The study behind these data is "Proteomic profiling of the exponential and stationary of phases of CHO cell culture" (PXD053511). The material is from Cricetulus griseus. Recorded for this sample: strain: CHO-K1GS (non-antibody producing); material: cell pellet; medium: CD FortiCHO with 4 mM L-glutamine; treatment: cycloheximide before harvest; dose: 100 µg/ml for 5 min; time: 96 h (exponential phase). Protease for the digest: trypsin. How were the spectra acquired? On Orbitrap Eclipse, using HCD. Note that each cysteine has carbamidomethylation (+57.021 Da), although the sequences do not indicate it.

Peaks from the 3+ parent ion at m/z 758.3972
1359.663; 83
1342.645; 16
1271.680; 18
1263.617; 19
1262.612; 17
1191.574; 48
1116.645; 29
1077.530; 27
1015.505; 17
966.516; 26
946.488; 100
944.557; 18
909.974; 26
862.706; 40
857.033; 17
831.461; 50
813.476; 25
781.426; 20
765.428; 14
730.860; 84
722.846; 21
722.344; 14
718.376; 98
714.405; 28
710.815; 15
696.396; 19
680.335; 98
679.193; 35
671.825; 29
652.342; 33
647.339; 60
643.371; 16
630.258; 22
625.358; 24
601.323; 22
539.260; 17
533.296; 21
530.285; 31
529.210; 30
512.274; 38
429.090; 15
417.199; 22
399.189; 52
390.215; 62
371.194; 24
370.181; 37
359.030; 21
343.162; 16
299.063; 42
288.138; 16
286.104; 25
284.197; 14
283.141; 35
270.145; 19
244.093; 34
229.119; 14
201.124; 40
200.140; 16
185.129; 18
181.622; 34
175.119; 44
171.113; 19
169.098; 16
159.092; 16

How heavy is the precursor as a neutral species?
2272.170 Da; that is (m/z − 1.00728) times 3.

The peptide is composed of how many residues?
It contains 22 residues.

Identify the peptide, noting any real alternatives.
ESSLILAVTPANMDLANSDALK
Assignment confidence: 99%

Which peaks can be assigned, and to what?
169.098 internal-PA; 171.113 internal-AV; 185.129 internal-LA; 201.124 internal-SL; 229.119 internal-DL; 270.145 internal-TPA; 283.141 internal-PAN; 284.197 internal-LAV; 286.104 b3-H2O; 399.189 b4-H2O; 417.199 b4; 512.274 b5-H2O; 529.210 internal-PANMD; 530.285 b5; 533.296 y5; 625.358 b6-H2O; 643.371 b6; 647.339 y6; 671.825 y13-NH3++; 680.335 y13++; 696.396 b7-H2O; 714.405 b7; 718.376 y7; 722.344 y14-NH3++; 722.846 y14-NH3++ M+1; 730.860 y14++; 813.476 b8; 831.461 y8; 946.488 y9; 1077.530 y10; 1191.574 y11; 1262.612 y12; 1263.617 y12 M+1; 1342.645 y13-NH3; 1359.663 y13

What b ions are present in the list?
b4, b5, b6, b7 and b8.

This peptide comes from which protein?
dynamin GTPase (I79_005867, G3H6B2), residues 121 to 142; number of other genes with the same peptide: 2.

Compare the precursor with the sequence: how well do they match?
Theoretical m/z 758.3946; mass error +3.4 ppm.

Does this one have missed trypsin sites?
Missed cleavages: none.